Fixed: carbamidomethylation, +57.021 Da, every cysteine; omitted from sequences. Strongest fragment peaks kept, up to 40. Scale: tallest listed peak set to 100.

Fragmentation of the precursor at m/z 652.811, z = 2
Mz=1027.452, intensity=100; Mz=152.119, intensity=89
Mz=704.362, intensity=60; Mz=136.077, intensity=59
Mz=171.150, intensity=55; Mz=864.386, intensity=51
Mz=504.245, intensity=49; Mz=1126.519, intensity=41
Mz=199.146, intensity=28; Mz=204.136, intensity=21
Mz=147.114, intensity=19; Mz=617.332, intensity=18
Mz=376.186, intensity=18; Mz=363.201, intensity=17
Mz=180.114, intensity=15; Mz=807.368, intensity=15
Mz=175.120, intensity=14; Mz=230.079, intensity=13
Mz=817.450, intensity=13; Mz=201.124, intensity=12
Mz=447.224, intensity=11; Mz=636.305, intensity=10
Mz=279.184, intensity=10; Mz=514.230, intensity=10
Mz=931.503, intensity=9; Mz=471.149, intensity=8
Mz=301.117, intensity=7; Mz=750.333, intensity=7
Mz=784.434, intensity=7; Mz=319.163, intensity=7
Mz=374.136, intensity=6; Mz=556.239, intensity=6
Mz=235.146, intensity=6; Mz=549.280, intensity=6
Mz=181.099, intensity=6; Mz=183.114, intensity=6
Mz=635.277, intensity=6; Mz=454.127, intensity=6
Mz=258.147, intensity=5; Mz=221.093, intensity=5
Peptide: GSNDNISIGAGDGK [0.99]
Modified residues: none
Elemental formula: C51H85N17O23
Share of listed intensity explained: 31%
Bonds covered: 10 of 13
Measured neutral mass: 1303.607 Da
Residues the ladder does not order: G1-D4
Fragment annotation: 704.362 y8; 504.245 y6; 204.136 y2; 147.114 y1; 617.332 y7; 376.186 y4; 230.079 GDG internal; 817.450 y9; 447.224 y5; 931.503 y10; 471.149 b5-NH3; 301.117 GAGD internal; 319.163 y3; 374.136 b4; 258.147 SIG internal

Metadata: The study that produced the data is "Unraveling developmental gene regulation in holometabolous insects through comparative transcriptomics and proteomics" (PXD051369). The sample originates from Bombyx mori. The sample: material: whole animal; time: egg, freshly laid (white); stage: egg. Enzyme used for proteolysis: trypsin. Instrument: Orbitrap Exploris 480; fragmentation: HCD.